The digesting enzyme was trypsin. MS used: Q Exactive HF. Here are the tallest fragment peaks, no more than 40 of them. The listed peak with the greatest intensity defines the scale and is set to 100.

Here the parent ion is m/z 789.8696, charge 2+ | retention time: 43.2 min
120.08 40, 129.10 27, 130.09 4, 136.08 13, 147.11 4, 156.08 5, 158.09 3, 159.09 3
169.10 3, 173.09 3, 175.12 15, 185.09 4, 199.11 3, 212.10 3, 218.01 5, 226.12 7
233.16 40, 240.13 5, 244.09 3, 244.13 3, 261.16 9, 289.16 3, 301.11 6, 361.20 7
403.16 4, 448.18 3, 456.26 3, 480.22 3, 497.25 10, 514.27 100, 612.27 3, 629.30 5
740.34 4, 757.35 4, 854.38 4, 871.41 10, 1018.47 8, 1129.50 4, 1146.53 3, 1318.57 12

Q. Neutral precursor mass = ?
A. With 1.00728 as the proton mass, (m/z − 1.00728) × 2 = 1577.725 Da.

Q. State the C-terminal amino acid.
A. Arginine [R].

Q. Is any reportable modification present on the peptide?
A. The answer is no.

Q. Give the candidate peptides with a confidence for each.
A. {"FIGDQFNQDPQNR": "firm, 98%"}

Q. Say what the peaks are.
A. 120.08 is imm. F, 158.09 is y1-NH3+, 175.12 is y1+, 226.12 is internal-PQ, 233.16 is a2+, 244.09 is internal-DQ, 261.16 is b2+, 289.16 is y2+, 301.11 is internal-GDQ, 448.18 is internal-GDQF, 497.25 is y4-NH3+, 514.27 is y4+, 612.27 is y5-NH3+, 629.30 is y5+, 740.34 is y6-NH3+, 757.35 is y6+, 854.38 is y7-NH3+, 871.41 is y7+, 1018.47 is y8+, 1129.50 is y9-NH3+, 1146.53 is y9+, 1318.57 is y11+